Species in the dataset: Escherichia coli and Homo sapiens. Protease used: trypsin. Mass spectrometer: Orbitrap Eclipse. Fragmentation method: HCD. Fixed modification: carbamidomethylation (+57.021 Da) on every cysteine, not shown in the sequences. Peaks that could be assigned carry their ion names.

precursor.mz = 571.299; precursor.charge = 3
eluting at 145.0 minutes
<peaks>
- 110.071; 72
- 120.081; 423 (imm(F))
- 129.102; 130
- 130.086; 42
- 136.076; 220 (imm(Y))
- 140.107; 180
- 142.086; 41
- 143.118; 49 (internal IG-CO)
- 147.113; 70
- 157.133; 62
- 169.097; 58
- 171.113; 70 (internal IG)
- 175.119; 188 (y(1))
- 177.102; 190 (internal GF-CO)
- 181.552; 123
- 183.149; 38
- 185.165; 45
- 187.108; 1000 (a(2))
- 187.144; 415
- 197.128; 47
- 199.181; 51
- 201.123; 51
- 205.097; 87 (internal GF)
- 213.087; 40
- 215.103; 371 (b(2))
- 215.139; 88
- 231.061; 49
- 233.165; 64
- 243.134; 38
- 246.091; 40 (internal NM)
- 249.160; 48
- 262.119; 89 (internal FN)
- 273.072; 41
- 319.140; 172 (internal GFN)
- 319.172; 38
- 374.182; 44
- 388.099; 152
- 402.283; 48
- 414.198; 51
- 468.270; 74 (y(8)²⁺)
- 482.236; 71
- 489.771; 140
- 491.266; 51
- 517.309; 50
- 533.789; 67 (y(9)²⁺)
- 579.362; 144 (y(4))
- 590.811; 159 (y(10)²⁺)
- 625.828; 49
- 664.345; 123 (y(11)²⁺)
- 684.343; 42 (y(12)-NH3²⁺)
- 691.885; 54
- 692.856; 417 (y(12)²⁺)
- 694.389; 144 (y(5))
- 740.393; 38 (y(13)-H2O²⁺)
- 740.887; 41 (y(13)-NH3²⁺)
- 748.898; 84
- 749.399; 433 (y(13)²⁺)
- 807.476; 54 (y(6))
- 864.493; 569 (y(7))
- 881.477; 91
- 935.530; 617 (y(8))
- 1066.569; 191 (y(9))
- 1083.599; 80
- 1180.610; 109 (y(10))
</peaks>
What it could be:
1) DVIGFNMAGLDYLKR	99%
PTMs: none
Monoisotopic mass: 1710.8763 Da
Backbone bonds with an ion: 11 of 14
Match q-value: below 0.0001
Protein: WD repeat-containing protein 3 (WDR3, Q9UNX4)